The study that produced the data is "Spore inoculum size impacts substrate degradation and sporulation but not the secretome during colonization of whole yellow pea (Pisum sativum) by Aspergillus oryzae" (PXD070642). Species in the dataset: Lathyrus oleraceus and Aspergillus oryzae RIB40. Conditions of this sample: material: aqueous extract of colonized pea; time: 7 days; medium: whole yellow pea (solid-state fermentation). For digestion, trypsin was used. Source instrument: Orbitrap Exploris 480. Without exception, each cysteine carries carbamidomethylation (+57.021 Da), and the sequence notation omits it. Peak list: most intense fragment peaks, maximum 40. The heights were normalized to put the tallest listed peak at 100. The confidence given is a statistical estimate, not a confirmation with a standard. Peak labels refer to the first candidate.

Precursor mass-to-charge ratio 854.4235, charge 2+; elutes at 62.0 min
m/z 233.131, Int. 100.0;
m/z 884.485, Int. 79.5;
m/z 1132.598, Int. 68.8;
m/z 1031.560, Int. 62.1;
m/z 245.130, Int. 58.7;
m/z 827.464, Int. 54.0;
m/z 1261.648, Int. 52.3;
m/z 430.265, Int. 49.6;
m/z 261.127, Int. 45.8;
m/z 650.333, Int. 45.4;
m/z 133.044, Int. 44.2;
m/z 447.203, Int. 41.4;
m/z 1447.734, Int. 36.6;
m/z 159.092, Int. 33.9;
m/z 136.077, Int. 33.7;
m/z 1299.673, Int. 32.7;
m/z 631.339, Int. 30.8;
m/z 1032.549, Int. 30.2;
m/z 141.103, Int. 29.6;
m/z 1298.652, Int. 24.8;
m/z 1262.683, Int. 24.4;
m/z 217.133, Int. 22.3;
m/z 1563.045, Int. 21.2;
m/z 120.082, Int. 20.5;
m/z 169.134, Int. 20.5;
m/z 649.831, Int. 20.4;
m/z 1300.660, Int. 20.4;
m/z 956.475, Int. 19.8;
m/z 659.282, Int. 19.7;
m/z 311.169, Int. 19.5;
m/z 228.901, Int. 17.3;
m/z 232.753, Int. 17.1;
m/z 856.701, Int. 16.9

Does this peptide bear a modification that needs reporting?
Yes, modified as follows: oxidation on M1.

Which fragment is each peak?
120.082 -> imm F, 159.092 -> imm W, 233.131 -> a2, 261.127 -> b2, 430.265 -> y4, 447.203 -> b3, 631.339 -> y6, 659.282 -> b5-H2O, 827.464 -> y8, 884.485 -> y9, 1031.560 -> y10, 1132.598 -> y11, 1261.648 -> y12, 1447.734 -> y13

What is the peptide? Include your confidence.
1) M(ox)IWETFGPVSNPSVK - 0.99

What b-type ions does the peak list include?
b2 and b3.

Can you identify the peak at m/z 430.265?
m/z 430.265 is identified as y4, representing the last 4 residues (PSVK), charge 1+.